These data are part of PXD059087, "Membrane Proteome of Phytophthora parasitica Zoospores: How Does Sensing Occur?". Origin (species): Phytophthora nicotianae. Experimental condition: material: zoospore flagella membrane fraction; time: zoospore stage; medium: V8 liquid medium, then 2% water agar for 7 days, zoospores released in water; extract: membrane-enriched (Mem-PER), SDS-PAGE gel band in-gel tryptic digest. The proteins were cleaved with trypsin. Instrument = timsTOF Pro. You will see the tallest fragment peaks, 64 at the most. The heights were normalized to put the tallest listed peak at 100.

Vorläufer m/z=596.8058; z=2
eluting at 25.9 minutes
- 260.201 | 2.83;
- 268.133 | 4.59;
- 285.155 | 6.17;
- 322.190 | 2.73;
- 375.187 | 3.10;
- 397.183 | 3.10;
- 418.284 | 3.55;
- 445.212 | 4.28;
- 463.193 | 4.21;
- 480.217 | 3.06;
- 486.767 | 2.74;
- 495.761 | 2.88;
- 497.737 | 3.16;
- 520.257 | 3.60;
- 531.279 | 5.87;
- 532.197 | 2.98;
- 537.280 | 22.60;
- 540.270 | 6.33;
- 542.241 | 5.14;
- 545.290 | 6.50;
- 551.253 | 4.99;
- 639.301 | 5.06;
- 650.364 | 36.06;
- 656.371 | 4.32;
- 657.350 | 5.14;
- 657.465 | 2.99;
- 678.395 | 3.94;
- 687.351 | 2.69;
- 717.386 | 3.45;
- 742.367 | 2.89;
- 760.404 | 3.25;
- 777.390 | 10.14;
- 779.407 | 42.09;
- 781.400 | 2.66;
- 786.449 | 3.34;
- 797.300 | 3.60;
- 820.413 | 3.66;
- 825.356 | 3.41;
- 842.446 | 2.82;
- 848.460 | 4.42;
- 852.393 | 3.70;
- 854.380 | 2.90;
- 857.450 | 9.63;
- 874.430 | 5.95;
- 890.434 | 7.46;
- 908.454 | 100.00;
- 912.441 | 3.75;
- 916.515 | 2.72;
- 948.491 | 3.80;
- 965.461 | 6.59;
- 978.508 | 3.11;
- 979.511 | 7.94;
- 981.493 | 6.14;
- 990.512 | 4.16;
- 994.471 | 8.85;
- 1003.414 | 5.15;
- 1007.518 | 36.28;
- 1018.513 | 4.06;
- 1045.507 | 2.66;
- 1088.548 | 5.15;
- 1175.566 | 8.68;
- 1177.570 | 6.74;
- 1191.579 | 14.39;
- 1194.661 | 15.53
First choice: NAVEQ[+0.9840]ITNFR
Confidence in the match: very strong
Monoisotopic mass: 1191.5884 Da; Explained intensity: 51%; Backbone bonds with an ion: 6 of 9; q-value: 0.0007; Precursor neutral mass: 1191.597 Da
Fragment matches: {"b3-NH3": 268.133, "b3": 285.155, "y2": 322.190, "y4-NH3": 520.257, "y4": 537.280, "b6-NH3": 639.301, "y5": 650.364, "y6": 779.407, "y7-H2O": 890.434, "y7": 908.454, "y8": 1007.518}